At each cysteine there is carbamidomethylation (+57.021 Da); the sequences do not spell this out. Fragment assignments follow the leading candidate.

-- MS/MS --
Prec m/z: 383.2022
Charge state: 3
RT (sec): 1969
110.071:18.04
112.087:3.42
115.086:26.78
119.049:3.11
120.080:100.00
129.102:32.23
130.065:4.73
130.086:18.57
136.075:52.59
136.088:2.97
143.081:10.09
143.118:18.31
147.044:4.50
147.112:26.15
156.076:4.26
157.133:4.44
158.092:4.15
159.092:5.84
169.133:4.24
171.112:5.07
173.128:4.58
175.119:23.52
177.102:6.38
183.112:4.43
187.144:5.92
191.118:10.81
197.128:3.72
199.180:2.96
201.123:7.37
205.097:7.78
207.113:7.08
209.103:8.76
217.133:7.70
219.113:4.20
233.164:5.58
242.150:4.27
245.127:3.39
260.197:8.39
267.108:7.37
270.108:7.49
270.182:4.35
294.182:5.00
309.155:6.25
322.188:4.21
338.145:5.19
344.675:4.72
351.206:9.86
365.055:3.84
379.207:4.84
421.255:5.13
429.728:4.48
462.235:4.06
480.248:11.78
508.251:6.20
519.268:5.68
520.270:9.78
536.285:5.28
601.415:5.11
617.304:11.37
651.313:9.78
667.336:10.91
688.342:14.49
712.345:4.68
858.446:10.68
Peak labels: y1 +K at 147.112, y2 +F at 294.182, y3 +G at 351.206, y4 +E at 480.248, y5 +H at 617.304, y5²⁺ at 309.155, y6 +A at 688.342, y6²⁺ at 344.675, y8 +GL at 858.446, y8²⁺ at 429.728, b2 +AA at 143.081, y1-H2O at 129.102, y1-NH3 at 130.086, y4-H2O at 462.235, a2 at 115.086, int. GL-CO at 143.118, int. GL at 171.112, int. FG-CO at 177.102, int. AF-CO at 191.118, int. FG at 205.097, int. AH at 209.103, int. AF at 219.113, int. GLA at 242.150, int. HE at 267.108, int. LAH at 322.188, int. AHE at 338.145, int. GLAH at 379.207, Imm-H at 110.071, Imm-F at 120.080
Proposed peptides:
- AAFGLAHEGFK (99%)
Chemical formula: C54H78N14O14; Share of listed intensity explained: 61%; Backbone bonds with an ion: 8 of 10; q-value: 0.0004; Measured neutral mass: 1146.585 Da

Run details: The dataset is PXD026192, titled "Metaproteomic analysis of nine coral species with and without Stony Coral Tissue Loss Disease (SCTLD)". Conditions of this sample: organism: Meandrina meandrites; material: coral nubbin (tissue with skeleton). Digested with trypsin. Instrument | Orbitrap Fusion Lumos.